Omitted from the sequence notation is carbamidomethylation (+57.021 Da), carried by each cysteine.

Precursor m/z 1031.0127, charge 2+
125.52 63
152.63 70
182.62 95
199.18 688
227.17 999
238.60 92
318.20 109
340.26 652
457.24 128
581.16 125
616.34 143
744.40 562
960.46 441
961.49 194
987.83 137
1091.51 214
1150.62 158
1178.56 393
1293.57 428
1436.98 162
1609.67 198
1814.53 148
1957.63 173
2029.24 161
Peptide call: IIILDEADSMTDGAQ[+0.9840]QALR (45%); IIILDEADSMTDGAQQ[+0.9840]ALR (45%)
Too few site-determining ions to place the modification firmly.
Protein's organism: Homo sapiens
Assigned peaks under the best match: 199.18 [a2+]; 227.17 [b2+]; 340.26 [b3+]; 616.34 [y5+]; 744.40 [y7+]; 1091.51 [y10+]; 1178.56 [y11+]; 1293.57 [y12+]

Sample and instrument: Source organism: Homo sapiens. The sample was digested using trypsin. The method of fragmentation was HCD.